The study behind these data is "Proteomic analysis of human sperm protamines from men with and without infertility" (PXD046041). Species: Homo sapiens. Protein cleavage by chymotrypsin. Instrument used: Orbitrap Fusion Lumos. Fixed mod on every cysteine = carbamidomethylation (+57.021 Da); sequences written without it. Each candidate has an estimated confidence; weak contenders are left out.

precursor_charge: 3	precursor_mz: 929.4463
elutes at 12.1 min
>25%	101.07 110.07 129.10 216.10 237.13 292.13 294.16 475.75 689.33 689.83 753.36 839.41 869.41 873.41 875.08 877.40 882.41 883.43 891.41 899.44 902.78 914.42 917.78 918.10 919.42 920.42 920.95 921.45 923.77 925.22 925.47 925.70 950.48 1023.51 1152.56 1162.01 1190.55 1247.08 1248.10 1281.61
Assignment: GKAHRGTQNPSQDQGNSPSGKGISSQY, 0.60
Peak identities: 839.41 y(8)+ | 1023.51 y(10)+ | 1281.61 y(13)+ | 950.48 b(9)+ | 475.75 b(9)++ | 689.33 b(13)++ | 753.36 b(14)++ | 882.41 b(17)++ | 292.13 y(2)-H2O+ | 873.41 b(17)-H2O++ | 923.77 prec-NH3+++ | 101.07 imm Q | 110.07 imm H